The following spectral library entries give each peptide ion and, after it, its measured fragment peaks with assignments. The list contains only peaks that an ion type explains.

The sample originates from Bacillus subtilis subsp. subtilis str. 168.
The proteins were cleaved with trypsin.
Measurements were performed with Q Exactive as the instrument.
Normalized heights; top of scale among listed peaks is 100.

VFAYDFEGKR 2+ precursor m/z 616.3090
120.08	100	imm(F)
136.08	14	imm(Y)
175.12	22	y1
219.15	77	a2
247.14	53	b2
318.18	10	b3
360.23	10	y3
636.34	8	y5
751.36	14	y6
914.44	23	y7
985.47	72	y8
Reliability: 99%

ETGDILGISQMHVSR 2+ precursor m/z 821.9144
175.12	11	y1
213.09	12	b2-H2O
262.15	22	y2
274.11	19	TGD internal
385.13	25	b4-H2O
403.15	20	b4
488.23	9	a5
498.21	15	b5-H2O
516.23	12	b5
629.31	8	b6
844.41	59	y7
1014.52	100	b10
1127.60	61	y10
Reliability: 99%

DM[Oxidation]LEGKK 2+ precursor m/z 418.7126
129.10	100	y1-H2O
130.09	18	y1-NH3
147.11	33	y1
199.07	11	b2-CH4SO
263.07	27	b2
332.23	12	y3
574.36	29	y5
Reliability: 95%

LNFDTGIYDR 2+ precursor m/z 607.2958
120.08	100	imm(F)
136.08	90	imm(Y)
175.12	54	y1
200.14	18	a2
211.11	39	b2-NH3
228.13	77	b2
724.36	59	y6
839.39	38	y7
986.46	33	y8
Reliability: 99%

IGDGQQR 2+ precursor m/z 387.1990
101.07	2	imm(Q)
143.12	4	a2
158.09	2	y1-NH3
171.11	7	b2
175.12	13	y1
186.09	2	GQ internal
286.15	4	y2-NH3
303.18	3	y2
431.24	1	y3
471.23	2	y4-NH3
488.26	35	y4
603.29	17	y5
642.29	2	y6-H2O
643.28	6	y6-NH3
660.31	100	y6
Reliability: 99%

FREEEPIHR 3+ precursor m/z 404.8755
102.06	46	imm(E)
110.07	90	imm(H)
120.08	62	imm(F)
158.09	12	y1-NH3
175.12	100	y1
287.15	8	b2-NH3
295.15	8	y2-NH3
312.18	89	y2
425.26	46	y3
522.32	47	y4
534.27	25	a4
562.27	45	b4
663.31	21	a5
691.30	70	b5
Reliability: 99%